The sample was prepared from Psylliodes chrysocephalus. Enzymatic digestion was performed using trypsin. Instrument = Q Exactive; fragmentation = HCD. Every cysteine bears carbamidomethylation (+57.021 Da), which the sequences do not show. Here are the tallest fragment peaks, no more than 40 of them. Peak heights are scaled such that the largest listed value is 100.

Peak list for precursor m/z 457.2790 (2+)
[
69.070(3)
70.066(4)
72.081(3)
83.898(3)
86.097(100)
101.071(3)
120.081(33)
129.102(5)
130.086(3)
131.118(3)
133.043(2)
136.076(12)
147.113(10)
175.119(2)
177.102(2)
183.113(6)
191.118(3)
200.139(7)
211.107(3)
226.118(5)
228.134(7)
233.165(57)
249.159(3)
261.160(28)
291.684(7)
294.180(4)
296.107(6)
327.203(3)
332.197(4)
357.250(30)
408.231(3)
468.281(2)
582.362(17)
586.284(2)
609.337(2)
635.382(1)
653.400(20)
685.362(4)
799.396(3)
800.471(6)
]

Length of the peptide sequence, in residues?
Peptide length = 8 residues.

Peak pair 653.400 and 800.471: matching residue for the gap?
The spacing comes out at 147.071. That corresponds to phenylalanine (F), residue mass 147.068.

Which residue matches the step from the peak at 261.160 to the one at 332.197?
Taking the difference yields 71.037, in agreement with alanine (A), residue mass 71.037.

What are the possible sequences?
LFAPQPLK
Conf.: very high
Other possibilities: none in contention

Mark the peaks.
70.066 imm(P); 86.097 imm(L/I); 101.071 imm(Q); 120.081 imm(F); 129.102 y1-H2O; 130.086 y1-NH3; 147.113 y1; 226.118 internal PQ; 233.165 a2; 261.160 b2; 291.684 y5²⁺; 327.203 y6²⁺; 332.197 b3; 357.250 y3; 468.281 y4-NH3; 582.362 y5; 653.400 y6; 800.471 y7

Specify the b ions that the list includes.
b2 and b3.

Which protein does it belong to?
Serpin domain-containing protein (PSYICH_LOCUS9329, A0A9P0GCA1), residues 271 to 278.

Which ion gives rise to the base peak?
The peak at m/z 86.097 is assigned to imm(L/I), which represents the immonium ion of leucine or isoleucine.

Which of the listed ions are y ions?
y1, y3, y5, y6 and y7.